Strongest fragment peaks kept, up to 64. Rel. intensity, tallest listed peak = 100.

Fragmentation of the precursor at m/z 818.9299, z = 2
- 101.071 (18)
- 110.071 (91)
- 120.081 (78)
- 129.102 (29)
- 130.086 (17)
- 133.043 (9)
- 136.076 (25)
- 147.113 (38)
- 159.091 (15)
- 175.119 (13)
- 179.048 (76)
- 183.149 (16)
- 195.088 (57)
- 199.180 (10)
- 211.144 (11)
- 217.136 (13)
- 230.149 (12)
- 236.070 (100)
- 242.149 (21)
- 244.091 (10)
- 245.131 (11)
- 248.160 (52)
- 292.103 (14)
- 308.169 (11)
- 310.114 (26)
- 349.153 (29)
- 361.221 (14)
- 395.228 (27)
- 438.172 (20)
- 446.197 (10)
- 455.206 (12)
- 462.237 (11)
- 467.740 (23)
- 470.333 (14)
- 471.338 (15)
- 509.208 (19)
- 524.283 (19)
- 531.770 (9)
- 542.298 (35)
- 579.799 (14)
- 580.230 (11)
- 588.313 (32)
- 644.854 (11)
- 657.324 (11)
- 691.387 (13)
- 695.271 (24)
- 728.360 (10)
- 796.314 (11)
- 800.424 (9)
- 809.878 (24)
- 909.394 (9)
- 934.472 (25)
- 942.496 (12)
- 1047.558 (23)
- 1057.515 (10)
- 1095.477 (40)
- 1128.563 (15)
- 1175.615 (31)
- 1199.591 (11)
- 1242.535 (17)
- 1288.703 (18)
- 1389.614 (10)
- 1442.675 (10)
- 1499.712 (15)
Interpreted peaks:
- y1 +C[Carbamidomethyl], 179.048
- y2 +G, 236.070
- y3 +L, 349.153
- y4 +L, 462.237
- b3 +IGH, 308.169
- b7, 691.387
- b9 +NE, 934.472
- b9²⁺, 467.740
- b10 +L, 1047.558
- b10²⁺, 524.283
- b11 +Q, 1175.615
- b11²⁺, 588.313
- b12 +L, 1288.703
- b12²⁺, 644.854
- b11-NH3²⁺, 579.799
- imm. Q, 101.071
- imm. H, 110.071
- imm. C(cam), 133.043
Top hit: IGHLGNVNELQLLGC[Carbamidomethyl]
Confidence: near certain
Modifications: carbamidomethylation on C15
Mass error: +3.0 ppm
Cleavages seen: 8 of 14
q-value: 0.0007
Order not fixed by the main ion series: I1-H3, L4-V7, N8-E9

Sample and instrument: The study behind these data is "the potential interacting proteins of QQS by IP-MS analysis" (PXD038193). This sample is of Arabidopsis thaliana origin. Sample conditions: material: anthers; time: flower stage 12-15; genotype: QQS overexpression (35S:QQS-Flag); extract: anti-FLAG immunoprecipitation. Cleaved with trypsin. Tandem mass spectra were obtained on LTQ by means of HCD fragmentation.